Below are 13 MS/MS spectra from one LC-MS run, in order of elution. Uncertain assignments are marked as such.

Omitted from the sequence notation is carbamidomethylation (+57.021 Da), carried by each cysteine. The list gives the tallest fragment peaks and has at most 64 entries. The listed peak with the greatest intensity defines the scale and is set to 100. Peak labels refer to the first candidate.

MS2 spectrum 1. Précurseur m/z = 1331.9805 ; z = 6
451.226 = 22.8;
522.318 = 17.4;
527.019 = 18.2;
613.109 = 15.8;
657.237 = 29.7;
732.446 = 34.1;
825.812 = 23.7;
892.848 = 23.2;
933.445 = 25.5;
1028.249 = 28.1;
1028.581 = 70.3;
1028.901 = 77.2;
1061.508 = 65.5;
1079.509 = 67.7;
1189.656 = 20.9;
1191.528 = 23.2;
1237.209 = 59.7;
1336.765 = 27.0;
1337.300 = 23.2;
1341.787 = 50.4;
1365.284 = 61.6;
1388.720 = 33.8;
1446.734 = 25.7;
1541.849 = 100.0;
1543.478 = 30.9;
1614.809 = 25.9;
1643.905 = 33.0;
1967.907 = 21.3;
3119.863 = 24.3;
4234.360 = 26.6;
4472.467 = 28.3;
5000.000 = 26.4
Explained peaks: no assignments
Rank 1: no peptide assigned

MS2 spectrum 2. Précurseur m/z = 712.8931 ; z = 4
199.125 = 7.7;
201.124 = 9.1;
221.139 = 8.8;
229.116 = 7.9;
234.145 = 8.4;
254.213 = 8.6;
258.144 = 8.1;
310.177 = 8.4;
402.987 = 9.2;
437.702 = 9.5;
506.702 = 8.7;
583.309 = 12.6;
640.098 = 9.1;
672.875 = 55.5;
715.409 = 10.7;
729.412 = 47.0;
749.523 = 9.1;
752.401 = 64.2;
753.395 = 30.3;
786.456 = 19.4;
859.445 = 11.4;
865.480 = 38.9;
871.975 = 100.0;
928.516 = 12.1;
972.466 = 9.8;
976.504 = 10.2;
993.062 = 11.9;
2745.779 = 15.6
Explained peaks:
310.177 y2 +YK
752.401 y6
865.480 y7 +I
672.875 b11^2
729.412 b12^2 +L
871.975 b15^2 +LGD
928.516 b16^2 +L
976.504 y8-NH3
201.124 IS internal
Rank 1: KGIQDLERLYQLLGDLQISQNLYK (90%)
Modified residues: none; Elemental formula: C128H210N34O39; Precursor error: -2.2 ppm; Explained intensity: 61%; Bonds covered: 7 of 23

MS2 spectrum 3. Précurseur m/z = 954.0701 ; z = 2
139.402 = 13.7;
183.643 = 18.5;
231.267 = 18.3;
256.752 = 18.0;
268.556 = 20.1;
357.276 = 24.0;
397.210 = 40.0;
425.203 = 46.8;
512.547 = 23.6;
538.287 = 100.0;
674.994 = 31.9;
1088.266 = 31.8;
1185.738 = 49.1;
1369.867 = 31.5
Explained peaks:
1185.738 y11
1369.867 y13 +IA
425.203 b4
538.287 b5 +I
397.210 a4
Rank 1: (-17.03)-QEAIIIAPISALLHPLPK (60%) / something unlisted (40%)

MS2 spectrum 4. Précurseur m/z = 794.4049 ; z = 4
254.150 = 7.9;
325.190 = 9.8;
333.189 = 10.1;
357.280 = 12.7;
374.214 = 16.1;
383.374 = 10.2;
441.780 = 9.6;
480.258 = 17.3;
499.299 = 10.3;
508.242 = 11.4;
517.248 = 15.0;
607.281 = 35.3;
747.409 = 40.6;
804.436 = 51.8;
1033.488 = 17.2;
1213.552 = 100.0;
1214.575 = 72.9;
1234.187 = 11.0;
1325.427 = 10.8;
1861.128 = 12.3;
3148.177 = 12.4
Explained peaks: no assignments
Rank 1: no confident match

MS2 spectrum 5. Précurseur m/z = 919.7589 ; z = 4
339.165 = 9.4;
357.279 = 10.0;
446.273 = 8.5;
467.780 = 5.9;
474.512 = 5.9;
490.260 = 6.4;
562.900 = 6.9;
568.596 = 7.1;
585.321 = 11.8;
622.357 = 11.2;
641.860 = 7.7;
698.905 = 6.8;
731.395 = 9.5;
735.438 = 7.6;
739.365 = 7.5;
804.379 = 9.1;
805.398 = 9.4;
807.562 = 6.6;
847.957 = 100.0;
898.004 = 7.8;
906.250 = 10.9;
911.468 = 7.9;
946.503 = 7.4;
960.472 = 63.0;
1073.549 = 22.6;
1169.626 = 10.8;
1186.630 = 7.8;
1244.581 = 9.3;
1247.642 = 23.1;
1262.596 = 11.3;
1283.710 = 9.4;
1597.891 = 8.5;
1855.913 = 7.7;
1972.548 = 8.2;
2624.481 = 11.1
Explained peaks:
446.273 y4
804.379 y7 +END
960.472 y9 +GV
1073.549 y10 +I
1186.630 y11 +L
847.957 y17^2
1169.626 b11
585.321 b11^2
641.860 b12^2 +L
Rank 1: SIQNLKPSMVALITGLSEVPPAGSVLIGVENDSIAR (60%) / something unlisted (40%)

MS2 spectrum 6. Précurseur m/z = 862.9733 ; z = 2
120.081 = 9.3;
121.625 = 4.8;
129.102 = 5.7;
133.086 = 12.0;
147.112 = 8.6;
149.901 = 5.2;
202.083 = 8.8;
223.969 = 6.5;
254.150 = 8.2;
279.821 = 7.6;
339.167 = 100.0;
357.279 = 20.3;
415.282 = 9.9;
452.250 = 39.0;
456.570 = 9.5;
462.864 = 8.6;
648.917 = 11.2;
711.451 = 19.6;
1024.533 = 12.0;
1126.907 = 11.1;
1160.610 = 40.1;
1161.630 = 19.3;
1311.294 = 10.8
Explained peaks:
147.112 y1 +K
1160.610 y10
339.167 b3 +(-17.03)-QLN
452.250 b4 +L
129.102 y1-H2O
Rank 1: (-17.03)-QLNLISLENLENTLK (75%) / something unlisted (25%)

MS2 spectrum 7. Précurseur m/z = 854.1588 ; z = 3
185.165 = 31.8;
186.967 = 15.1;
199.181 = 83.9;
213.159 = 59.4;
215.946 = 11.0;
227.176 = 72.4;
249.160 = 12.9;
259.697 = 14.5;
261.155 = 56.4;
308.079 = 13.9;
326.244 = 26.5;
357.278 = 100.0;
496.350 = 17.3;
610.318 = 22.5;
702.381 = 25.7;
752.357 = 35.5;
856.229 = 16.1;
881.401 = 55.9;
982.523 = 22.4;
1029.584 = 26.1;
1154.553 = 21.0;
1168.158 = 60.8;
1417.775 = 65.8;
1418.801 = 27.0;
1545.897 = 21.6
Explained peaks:
261.155 y2 +NK
610.318 y5 +TFT
1417.775 y12
1545.897 y13 +K
1029.584 y18^2
227.176 b2 +IL
199.181 a2
Rank 1: ILYLLDNGIKPEEILLLTFTNK (90%)
Modified residues: none; Elemental formula: C121H198N26O34; Precursor error: -0.7 ppm; Explained intensity: 38%; Bonds covered: 6 of 21

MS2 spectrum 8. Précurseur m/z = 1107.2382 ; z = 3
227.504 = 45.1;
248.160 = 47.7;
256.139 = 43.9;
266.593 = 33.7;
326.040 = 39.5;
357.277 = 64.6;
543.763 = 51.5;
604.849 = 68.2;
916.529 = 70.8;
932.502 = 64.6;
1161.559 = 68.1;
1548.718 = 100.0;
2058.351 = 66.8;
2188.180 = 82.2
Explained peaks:
248.160 y2 +TK
1161.559 y10
1548.718 y13 +HSY
916.529 b8
Rank 1: ILDEAFKVENALLTTIHSYTNDQNLLDTK (60%) / something unlisted (40%)

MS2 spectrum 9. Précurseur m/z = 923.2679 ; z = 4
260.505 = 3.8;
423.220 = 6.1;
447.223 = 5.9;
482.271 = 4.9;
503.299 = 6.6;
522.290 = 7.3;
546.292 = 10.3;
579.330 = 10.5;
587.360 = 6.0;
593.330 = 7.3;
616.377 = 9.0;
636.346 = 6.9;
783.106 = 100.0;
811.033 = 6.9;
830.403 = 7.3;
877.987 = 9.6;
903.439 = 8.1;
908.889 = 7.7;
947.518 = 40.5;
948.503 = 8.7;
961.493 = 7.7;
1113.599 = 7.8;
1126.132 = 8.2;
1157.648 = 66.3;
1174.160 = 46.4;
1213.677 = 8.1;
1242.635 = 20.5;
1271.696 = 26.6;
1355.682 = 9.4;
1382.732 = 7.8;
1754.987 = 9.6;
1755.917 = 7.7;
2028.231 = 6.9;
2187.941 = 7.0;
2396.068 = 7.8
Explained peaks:
587.360 y5
1113.599 y9
1754.987 y15
877.987 y15^2
1174.160 y21^2
783.106 y21^3
961.493 b9
423.220 PPVE internal
522.290 PPVEV internal
593.330 PPVEVA internal
Rank 1: LLTYNGDLALVGLPPVEVAPALNVFEFIHLGNRK (60%) / something unlisted (40%)

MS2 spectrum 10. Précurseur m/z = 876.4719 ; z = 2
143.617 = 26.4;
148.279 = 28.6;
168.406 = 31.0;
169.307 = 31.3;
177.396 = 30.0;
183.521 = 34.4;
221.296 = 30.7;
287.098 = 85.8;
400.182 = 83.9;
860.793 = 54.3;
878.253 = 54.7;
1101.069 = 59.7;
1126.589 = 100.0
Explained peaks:
1126.589 y10
287.098 b3 +DGN
400.182 b4 +L
Rank 1: DGNLIIGLSNIFFSNK (60%) / something unlisted (40%)

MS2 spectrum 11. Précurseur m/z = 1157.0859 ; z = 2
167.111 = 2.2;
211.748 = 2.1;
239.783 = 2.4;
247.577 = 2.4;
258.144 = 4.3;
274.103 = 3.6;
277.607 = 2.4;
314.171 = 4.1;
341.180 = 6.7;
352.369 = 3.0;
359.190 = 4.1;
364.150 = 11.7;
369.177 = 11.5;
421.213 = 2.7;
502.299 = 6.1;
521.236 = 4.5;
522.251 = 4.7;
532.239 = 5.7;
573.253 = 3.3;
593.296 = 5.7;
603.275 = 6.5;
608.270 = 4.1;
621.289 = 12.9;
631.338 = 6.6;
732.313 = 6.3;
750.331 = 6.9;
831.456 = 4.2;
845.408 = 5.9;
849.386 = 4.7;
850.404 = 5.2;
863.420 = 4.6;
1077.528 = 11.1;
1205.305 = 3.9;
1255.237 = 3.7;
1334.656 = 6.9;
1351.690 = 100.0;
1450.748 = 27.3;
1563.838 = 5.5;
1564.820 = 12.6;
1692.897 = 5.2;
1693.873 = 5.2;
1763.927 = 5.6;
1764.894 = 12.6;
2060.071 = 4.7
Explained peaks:
502.299 y4
631.338 y5 +E
831.456 y7 +SI
1351.690 y11
1450.748 y12 +V
1563.838 y13 +I
1692.897 y14 +E
1763.927 y15 +A
274.103 b3 +ESG
621.289 b6 +IYA
750.331 b7 +E
863.420 b8 +I
258.144 y2-NH3
1334.656 y11-NH3
369.177 b4-H2O
532.239 b5-H2O
603.275 b6-H2O
732.313 b7-H2O
845.408 b8-H2O
593.296 a6
314.171 AEI internal
364.150 YAE internal
521.236 PFFE internal
608.270 PFFES internal
Rank 1: ESGIYAEIVPFFESIENIQK (90%)
Modified residues: none; Elemental formula: C107H161N23O34; Precursor error: -0.2 ppm; Explained intensity: 73%; Bonds covered: 9 of 19

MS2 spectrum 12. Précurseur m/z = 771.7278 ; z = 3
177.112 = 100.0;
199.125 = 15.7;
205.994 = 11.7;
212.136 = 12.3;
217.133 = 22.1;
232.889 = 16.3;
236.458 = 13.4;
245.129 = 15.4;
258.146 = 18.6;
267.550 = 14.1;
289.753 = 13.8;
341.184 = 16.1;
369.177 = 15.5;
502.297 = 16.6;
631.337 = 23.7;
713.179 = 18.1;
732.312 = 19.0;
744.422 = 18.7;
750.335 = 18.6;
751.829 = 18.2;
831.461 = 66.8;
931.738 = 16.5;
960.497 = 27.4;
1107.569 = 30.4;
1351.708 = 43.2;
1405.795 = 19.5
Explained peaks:
502.297 y4
631.337 y5 +E
744.422 y6 +I
831.461 y7 +S
960.497 y8 +E
1107.569 y9 +F
1351.708 y11 +PF
750.335 b7
258.146 y2-NH3
369.177 b4-H2O
732.312 b7-H2O
217.133 PF-CO internal
245.129 PF internal
Rank 1: ESGIYAEIVPFFESIENIQK (90%)
Modified residues: none; Elemental formula: C107H161N23O34; Precursor error: +1.7 ppm; Explained intensity: 54%; Bonds covered: 8 of 19

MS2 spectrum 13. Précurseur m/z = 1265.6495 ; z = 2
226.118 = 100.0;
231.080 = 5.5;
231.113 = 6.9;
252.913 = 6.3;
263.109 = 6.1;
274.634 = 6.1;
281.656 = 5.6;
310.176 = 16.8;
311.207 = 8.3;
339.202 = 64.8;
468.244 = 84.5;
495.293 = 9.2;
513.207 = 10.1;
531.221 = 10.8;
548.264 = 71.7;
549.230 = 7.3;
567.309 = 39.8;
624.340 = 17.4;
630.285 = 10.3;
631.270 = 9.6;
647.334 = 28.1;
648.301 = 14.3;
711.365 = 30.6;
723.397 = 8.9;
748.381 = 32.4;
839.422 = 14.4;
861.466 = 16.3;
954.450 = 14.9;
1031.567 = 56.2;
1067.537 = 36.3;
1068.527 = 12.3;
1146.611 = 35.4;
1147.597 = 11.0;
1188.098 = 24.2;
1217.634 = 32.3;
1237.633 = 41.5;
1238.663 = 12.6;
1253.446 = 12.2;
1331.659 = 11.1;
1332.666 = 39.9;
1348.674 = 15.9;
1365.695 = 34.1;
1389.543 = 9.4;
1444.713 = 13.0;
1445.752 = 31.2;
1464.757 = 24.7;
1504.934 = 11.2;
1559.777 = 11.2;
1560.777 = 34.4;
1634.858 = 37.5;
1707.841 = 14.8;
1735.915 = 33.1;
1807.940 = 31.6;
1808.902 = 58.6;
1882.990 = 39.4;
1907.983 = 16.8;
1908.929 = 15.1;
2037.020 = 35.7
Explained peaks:
310.176 y2 +YK
624.340 y5 +QSV
711.365 y6 +S
839.422 y7 +Q
954.450 y8 +D
1067.537 y9 +I
1237.633 y11 +GI
1365.695 y12 +Q
1464.757 y13 +V
1634.858 y15 +GL
1735.915 y16 +T
1882.990 y17 +F
549.230 b5
648.301 b6 +V
1348.674 y12-NH3
531.221 b5-H2O
630.285 b6-H2O
631.270 b6-NH3
1332.666 b13-H2O
1445.752 b14-H2O
Rank 1: EFNSAVFTGLVQGIIDQSQSVYK (99%)
Modified residues: none; Elemental formula: C114H176N28O37; Precursor error: +3.7 ppm; Explained intensity: 33%; Bonds covered: 13 of 22

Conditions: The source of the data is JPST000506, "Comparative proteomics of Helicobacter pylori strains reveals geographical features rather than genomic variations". Sample details: organism: Helicobacter pylori. Digestion was done with trypsin.